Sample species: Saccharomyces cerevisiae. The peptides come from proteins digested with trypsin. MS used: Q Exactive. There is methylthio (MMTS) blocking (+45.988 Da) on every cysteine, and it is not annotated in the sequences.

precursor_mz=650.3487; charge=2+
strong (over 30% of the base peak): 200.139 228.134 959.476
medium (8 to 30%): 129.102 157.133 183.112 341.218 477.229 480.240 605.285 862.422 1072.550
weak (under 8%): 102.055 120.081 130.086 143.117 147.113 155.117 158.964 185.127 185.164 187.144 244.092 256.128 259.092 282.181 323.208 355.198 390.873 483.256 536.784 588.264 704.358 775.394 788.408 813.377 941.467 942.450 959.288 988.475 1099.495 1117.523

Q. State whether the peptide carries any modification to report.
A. No modification to report.

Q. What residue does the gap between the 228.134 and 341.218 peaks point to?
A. The interval measures 113.084 and matches leucine or isoleucine (L/I), residue mass 113.084.

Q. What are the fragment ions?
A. 147.113 [y1 +K], 477.229 [y4 +SNE], 605.285 [y5 +Q], 704.358 [y6 +V], 775.394 [y7 +A], 862.422 [y8 +S], 959.476 [y9 +P], 480.240 [y9(2+)], 1072.550 [y10 +L], 536.784 [y10(2+)], 228.134 [b2 +NI], 341.218 [b3 +L], 129.102 [y1-18], 130.086 [y1-17], 588.264 [y5-17], 941.467 [y9-18], 942.450 [y9-17], 323.208 [b3-18], 200.139 [a2], 244.092 [internal NE], 256.128 [internal PSA], 355.198 [internal PSAV], 483.256 [internal PSAVQ], 102.055 [imm E]

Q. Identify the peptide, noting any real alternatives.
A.
  NILPSAVQSNEK (prob. 0.99)